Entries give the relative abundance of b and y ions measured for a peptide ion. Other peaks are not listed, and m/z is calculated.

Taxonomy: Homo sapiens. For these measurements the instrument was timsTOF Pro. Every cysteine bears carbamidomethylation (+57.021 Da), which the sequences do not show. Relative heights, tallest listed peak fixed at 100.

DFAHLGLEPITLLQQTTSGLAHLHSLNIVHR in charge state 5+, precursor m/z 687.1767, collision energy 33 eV
442.22	62	b8(2+)
471.20	36	b4
490.75	47	b9(2+)
524.33	27	y4
584.28	59	b5
597.81	44	b11(2+)
638.37	22	y5
641.30	55	b6
648.87	49	y11(2+)
733.92	100	y13(2+)
751.46	18	y6
754.39	38	b7
777.44	51	y14(2+)
838.49	18	y7
878.48	60	y16(2+)
883.43	38	b8
975.55	38	y8
1063.08	34	y19(2+)

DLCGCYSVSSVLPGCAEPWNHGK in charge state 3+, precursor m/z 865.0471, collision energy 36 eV
229.12	12	b2
341.19	14	y3
369.69	14	y6(2+)
389.15	22	b3
446.17	15	b4
455.24	18	y4
549.74	20	y9(2+)
578.25	10	y10(2+)
606.20	15	b5
626.78	100	y11(2+)
641.32	9	y5
683.32	60	y12(2+)
732.86	21	y13(2+)
738.37	67	y6
769.26	16	b6
776.37	20	y14(2+)
819.89	45	y15(2+)
856.30	12	b7
867.41	2	y7
869.42	18	y16(2+)
912.94	15	y17(2+)
938.45	19	y8
955.36	20	b8
994.47	24	y18(2+)
1042.40	22	b9
1074.49	17	y19(2+)
1098.48	16	y9
1103.00	44	y20(2+)
1129.43	13	b10
1155.50	24	y10
1183.01	39	y21(2+)
1228.50	12	b11
1252.55	33	y11
1341.58	13	b12
1365.64	17	y12
1464.71	30	y13
1638.77	8	y15

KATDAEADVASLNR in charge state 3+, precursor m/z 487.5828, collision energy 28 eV
301.19	37	b3
401.68	46	b8(2+)
402.25	43	y3
487.25	34	b5
489.28	79	y4
560.32	100	y5
616.29	42	b6
659.38	34	y6
687.33	31	b7
774.41	25	y7
802.36	26	b8
845.45	40	y8
901.43	31	b9

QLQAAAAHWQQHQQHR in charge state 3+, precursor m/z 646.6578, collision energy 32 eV
312.18	38	y2
353.18	57	y5(2+)
705.35	85	y5
749.36	100	y12(2+)
749.87	79	b13(2+)
784.88	60	y13(2+)
905.45	77	y15(2+)
961.47	30	y7

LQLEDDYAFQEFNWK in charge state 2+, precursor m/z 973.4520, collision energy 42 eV
242.15	49	b2
355.23	100	b3
447.24	36	y3
484.28	39	b4
594.30	57	y4
599.30	27	b5
714.33	18	b6
723.35	30	y5
851.40	30	y6
877.39	30	b7
948.43	21	b8
998.47	41	y7
1069.51	34	y8
1095.50	11	b9
1223.56	28	b10
1232.57	18	y9
1347.60	12	y10
1462.63	53	y11
1591.67	26	y12

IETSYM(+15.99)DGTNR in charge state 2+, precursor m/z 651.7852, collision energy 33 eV
243.13	100	b2
390.21	49	y3
447.23	6	y4
562.26	82	y5
709.29	50	y6
872.36	26	y7
959.39	92	y8
1060.44	48	y9

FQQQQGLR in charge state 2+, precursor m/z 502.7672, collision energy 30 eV
345.22	30	y3
404.19	47	b3
473.28	31	y4
601.34	13	y5
729.40	100	y6
857.46	45	y7

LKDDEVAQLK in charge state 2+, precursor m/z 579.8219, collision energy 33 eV
260.20	35	y2
357.21	55	b3
459.29	24	y4
472.24	34	b4
558.36	33	y5
601.28	47	b5
687.40	34	y6
700.35	58	b6
771.39	25	b7
802.43	41	y7
899.45	38	b8
917.46	100	y8
1012.53	20	b9
1045.55	17	y9

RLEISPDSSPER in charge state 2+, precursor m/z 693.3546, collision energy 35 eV
304.16	100	y2
575.28	97	y5
599.35	75	b5
696.40	64	b6
787.36	54	y7
811.43	89	b7
898.46	53	b8
985.49	94	b9